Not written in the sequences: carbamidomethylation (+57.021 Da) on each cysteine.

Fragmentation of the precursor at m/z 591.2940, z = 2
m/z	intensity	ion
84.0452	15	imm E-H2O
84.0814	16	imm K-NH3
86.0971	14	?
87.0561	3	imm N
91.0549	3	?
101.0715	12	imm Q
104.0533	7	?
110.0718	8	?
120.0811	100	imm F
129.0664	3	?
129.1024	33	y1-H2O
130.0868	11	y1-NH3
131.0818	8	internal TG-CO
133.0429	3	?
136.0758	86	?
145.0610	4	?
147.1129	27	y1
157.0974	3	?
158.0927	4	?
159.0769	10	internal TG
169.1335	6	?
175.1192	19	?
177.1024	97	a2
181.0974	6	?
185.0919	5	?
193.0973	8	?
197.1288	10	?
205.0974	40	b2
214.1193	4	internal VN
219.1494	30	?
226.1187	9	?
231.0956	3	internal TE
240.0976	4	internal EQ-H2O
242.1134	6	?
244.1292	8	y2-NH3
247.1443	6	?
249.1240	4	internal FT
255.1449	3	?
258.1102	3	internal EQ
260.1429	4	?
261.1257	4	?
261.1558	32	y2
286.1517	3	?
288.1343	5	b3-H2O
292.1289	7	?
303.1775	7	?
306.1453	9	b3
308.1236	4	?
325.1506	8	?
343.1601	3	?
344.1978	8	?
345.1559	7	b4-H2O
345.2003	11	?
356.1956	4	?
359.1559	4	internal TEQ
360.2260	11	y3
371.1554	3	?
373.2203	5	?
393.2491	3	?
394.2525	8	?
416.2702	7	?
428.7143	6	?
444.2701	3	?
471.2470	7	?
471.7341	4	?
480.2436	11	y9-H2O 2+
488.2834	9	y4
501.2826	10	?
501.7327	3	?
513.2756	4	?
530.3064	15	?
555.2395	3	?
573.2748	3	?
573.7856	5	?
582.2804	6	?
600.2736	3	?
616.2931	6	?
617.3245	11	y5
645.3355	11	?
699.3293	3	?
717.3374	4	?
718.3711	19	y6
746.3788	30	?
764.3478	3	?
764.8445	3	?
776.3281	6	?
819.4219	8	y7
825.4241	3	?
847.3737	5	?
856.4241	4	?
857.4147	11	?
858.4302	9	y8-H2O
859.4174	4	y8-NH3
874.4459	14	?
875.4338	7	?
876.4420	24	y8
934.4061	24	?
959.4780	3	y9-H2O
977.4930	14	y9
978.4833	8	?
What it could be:
- GFTGTTEQVNK (very high)
PTMs: none; Molecular formula: C50H80N14O19; Calculated monoisotopic mass: 1180.5724 Da; Backbone bonds with an ion: 9 of 10; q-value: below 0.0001

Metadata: Proteins were cut into peptides with trypsin. Note that fragmentation was by HCD.